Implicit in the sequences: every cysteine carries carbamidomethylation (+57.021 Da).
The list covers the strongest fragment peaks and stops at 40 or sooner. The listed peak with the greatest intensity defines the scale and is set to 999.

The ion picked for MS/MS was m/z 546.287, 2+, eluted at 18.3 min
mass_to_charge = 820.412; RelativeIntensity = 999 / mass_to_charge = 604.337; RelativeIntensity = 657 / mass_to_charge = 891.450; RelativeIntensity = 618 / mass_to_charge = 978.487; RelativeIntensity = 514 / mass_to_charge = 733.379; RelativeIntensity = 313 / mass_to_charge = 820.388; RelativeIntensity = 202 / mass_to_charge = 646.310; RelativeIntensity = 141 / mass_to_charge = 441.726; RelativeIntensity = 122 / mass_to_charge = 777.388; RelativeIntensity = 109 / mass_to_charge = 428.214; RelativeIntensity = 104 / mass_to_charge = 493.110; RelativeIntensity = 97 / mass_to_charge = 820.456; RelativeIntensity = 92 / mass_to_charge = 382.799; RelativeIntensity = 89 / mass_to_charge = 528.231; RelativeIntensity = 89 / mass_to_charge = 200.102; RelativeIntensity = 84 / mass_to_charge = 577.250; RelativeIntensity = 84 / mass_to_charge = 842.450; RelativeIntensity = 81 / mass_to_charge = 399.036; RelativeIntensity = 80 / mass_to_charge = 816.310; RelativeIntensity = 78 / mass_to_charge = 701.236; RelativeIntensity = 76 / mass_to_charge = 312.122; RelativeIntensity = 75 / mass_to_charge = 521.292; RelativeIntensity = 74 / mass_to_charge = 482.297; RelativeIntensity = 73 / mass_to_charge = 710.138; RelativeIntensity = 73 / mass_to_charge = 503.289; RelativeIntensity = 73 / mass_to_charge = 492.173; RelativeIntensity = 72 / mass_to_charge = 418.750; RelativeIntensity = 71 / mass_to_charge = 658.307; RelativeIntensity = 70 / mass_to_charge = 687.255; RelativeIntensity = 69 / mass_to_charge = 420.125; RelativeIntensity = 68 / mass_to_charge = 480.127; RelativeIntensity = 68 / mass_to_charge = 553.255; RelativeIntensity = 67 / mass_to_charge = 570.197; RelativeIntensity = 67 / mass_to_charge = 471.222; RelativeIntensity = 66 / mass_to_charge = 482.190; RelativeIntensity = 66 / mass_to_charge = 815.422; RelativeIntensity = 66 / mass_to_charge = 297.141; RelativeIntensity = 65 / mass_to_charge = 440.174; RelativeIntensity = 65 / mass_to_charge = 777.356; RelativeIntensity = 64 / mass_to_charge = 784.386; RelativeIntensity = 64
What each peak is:
| m/z | ion |
|---|---|
| 503.29 | y4 |
| 604.34 | y5 |
| 658.31 | b7-H2O |
| 733.38 | y6 |
| 820.41 | y7 |
| 891.45 | y8 |
| 978.49 | y9 |
Rank 1: LSASETSLQR
Confidence in the match: 99%
Modifications: none
Molecular formula: C44H78N14O18
Calculated monoisotopic mass: 1090.5619 Da
Backbone bonds with an ion: 6 of 9
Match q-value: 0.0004
Observed mass: 1090.559 Da

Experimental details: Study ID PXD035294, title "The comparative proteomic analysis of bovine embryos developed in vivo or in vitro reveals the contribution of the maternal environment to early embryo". This one is from Bos taurus. Proteins were proteolysed with trypsin. Measured on timsTOF.